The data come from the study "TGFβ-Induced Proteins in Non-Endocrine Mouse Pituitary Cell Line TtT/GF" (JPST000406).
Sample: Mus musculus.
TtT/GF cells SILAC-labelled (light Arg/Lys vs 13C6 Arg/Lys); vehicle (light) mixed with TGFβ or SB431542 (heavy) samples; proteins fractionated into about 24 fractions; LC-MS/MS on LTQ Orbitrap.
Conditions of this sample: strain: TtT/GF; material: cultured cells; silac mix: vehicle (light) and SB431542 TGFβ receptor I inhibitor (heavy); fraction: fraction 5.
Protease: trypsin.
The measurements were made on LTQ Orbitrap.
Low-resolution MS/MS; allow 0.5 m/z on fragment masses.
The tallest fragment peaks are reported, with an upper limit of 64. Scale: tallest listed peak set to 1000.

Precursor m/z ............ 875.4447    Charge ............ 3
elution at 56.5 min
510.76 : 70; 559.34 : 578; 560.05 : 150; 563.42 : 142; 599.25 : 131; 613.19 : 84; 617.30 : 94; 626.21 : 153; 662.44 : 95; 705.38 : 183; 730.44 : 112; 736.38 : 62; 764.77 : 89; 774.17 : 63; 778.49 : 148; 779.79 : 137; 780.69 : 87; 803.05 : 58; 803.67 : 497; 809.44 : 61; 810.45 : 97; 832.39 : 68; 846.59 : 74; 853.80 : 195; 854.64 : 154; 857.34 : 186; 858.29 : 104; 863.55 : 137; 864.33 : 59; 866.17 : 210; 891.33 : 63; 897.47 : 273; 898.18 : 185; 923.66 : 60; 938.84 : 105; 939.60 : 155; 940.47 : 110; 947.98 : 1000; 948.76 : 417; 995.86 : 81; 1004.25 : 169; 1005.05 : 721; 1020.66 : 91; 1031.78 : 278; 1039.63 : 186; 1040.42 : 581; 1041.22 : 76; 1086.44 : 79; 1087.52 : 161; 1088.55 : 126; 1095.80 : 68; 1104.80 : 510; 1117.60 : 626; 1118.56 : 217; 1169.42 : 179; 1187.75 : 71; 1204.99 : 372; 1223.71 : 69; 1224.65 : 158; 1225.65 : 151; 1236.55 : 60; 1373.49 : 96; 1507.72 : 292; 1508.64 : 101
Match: SEAEEAITSFNGHK[+6.0201]PPGSSEPITVK[+6.0201]
Estimated confidence: 99%
Alternative assignments: none
PTMs: a heavy SILAC label on K14 and a heavy SILAC label on K25
Monoisotopic mass: 2623.3168 Da
Precursor error: -1.7 ppm
Bond coverage: 13 of 24
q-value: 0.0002
Protein: ELAV-like protein 1 (Elavl1, P70372)
Location: 158-182
Organism: Mus musculus
Observed mass: 2623.312 Da
Residues the ladder does not order: F10-H13, P16-E20, P21-K25
Assigned peaks: y10 2+ (510.76); y11 2+ (559.34); y5 (563.42); b6-H2O (599.25); b6 (617.30); y12 2+ (626.21); b7 (730.44); b15 2+ (803.05); y23 3+ (803.67); y24 3+ (846.59); y16 2+ (853.80); y17 2+ (897.47); y18 2+ (947.98); y10 (1020.66); b20 2+ or y20-NH3 2+ (1031.78); y20 2+ (1040.42); y21-H2O 2+ (1095.80); y21 2+ (1104.80); y11 (1117.60); y11 isotope (1118.56); y22 2+ (1169.42); y23 2+ (1204.99); b13 (1373.49); b14 (1507.72); b14 isotope (1508.64)